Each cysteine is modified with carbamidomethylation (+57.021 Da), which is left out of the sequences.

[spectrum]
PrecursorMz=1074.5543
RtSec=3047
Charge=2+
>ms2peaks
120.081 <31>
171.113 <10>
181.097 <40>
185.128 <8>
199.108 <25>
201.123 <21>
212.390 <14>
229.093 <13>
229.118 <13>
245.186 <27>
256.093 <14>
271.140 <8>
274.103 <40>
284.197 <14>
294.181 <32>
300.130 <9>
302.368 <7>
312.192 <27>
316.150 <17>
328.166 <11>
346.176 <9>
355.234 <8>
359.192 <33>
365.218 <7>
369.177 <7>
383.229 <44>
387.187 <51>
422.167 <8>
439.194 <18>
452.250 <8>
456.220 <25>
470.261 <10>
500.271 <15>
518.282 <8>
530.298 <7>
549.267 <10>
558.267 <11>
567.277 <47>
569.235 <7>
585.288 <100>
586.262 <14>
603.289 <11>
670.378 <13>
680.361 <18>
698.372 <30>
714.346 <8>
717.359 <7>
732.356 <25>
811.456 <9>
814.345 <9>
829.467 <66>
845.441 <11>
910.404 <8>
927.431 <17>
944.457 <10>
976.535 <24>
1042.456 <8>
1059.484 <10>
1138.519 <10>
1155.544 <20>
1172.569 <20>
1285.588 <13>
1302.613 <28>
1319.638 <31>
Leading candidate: GVNNAFNNLDLFPTIASDIL
Match confidence: 90%
Modified residues: none
Elemental formula: C97H150N24O31
Intensity explained: 73%
Bond coverage: 9 of 19
Precursor neutral mass: 2147.094 Da
Order not fixed by the main ion series: G1-N3, N4-A5, N7-L9, P13-I15, A16-D18
Assignments:
| m/z | ion |
|---|---|
| 585.288 | PTIASD internal |
| 829.467 | y8 |
| 387.187 | IASD internal |
| 383.229 | PTIA internal |
| 181.097 | PT-H2O internal |
| 274.103 | ASD internal |
| 294.181 | PTI-H2O internal |
| 1319.638 | b12 |
| 120.081 | imm. F |
| 1302.613 | b12-NH3 |
| 245.186 | y2 |
| 312.192 | PTI internal |
| 456.220 | b5 |
| 199.108 | PT internal |
| 976.535 | y9 |
| 201.123 | LD-CO internal |
| 1155.544 | b11-NH3 |
| 1172.569 | b11 |
| 439.194 | b5-NH3 |
| 316.150 | SDI internal |
| 927.431 | b9-NH3 |
| 500.271 | y5-H2O |
| 256.093 | ASD-H2O internal |
| 586.262 | b6-NH3 |
| 229.118 | LD internal |
| 229.093 | NN internal |
| 328.166 | FPT-H2O internal |
| 603.289 | b6 |
| 944.457 | b9 |
| 1059.484 | b10 |
| 171.113 | PT-CO internal |
| 470.261 | PTIAS internal |
| 300.130 | NNA internal |
| 346.176 | FPT internal |
| 814.345 | b8-NH3 |
| 811.456 | y8-H2O |
| 185.128 | IA internal |
| 271.140 | b3 |
| 518.282 | y5 |
| 1042.456 | b10-NH3 |

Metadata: The sample originates from Legionella pneumophila. Protease used: trypsin. Fragmentation was carried out by HCD, with Q Exactive as the instrument.